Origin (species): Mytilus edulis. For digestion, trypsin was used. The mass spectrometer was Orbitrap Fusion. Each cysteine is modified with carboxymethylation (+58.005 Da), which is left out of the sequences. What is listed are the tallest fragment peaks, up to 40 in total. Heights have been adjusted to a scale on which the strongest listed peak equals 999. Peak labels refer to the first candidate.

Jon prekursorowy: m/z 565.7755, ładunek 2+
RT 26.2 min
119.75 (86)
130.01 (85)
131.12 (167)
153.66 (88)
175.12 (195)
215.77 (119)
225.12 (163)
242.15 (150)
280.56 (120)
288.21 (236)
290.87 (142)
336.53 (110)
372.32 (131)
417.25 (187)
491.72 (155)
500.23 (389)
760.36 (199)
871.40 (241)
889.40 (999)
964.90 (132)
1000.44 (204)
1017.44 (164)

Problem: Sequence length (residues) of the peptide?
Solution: Number of residues: 9.

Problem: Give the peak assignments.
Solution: 175.12 [y1+], 225.12 [b2-NH3+], 242.15 [b2+], 288.21 [y2+], 417.25 [y3+], 500.23 [y8-H2O++], 760.36 [y6+], 871.40 [y7-H2O+], 889.40 [y7+], 1000.44 [y8-NH3+]

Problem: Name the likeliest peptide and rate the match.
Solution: IQENNDELR (near certain)

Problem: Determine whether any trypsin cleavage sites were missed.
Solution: Count: 0.

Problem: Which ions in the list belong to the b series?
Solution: b2.

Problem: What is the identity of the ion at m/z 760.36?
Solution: mz=760.36; ion=y6+; description=the last 6 residues (NNDELR), charge 1+

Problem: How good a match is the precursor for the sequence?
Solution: The calculated m/z equals 565.7755; accordingly, the error equals +0.1 ppm.